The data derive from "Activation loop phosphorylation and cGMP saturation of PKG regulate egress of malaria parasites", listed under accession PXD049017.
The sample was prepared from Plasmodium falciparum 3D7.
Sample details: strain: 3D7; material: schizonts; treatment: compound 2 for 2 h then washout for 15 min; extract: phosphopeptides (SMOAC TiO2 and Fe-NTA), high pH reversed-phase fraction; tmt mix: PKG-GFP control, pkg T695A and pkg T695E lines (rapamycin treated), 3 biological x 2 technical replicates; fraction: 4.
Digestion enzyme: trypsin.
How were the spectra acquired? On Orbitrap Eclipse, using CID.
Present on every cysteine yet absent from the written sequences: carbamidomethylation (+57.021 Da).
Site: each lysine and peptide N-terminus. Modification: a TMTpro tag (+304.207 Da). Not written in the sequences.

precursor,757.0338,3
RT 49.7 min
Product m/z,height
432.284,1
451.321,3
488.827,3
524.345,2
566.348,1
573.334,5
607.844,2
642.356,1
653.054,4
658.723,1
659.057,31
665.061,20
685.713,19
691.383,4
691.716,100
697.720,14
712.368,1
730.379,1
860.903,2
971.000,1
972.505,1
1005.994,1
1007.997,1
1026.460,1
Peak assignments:
573.334: b5^2
488.827: b4-98^2
451.321: y1
524.345: b5-98^2
607.844: b6-98^2
860.903: b10-98^2
566.348: y2
1026.460: y6-98
432.284: b3-98^2
Match: KGS(ph)IAS(ph)SS(ph)HDK
Posterior probability: 0.45
Could also be: KGS(ph)IAS(ph)S(ph)SHDK [0.35]; KGS(ph)IASS(ph)S(ph)HDK [0.10]
Source protein: CCAAT-box DNA binding protein subunit B (PF3D7_0618000, C6KT20) | Taxon: Plasmodium falciparum | Measured neutral mass: 2268.080 Da